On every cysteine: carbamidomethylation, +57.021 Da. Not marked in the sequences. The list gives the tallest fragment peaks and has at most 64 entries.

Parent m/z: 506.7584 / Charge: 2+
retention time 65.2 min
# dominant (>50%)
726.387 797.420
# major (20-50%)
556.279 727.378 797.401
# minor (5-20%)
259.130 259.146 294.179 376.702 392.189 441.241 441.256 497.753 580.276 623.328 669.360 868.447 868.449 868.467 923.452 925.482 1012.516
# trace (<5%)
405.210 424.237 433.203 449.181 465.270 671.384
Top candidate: SGAAGIDFFK
Match probability: 99%
Mods: none
Molecular formula: C47H69N11O14
Cleavages seen: 8 of 9
Residues whose order the peaks leave open: F9-K10
Peak identities: {"294.179": "y2", "441.256": "y3", "497.753": "prec-H2O^2", "556.279": "y4", "669.360": "y5", "726.387": "y6", "797.420": "y7", "868.449": "y8", "925.482": "y9", "1012.516": "prec"}

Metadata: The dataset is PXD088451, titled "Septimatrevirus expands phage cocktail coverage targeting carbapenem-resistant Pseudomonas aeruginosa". Digest: trypsin. The measurements were made on timsTOF HT.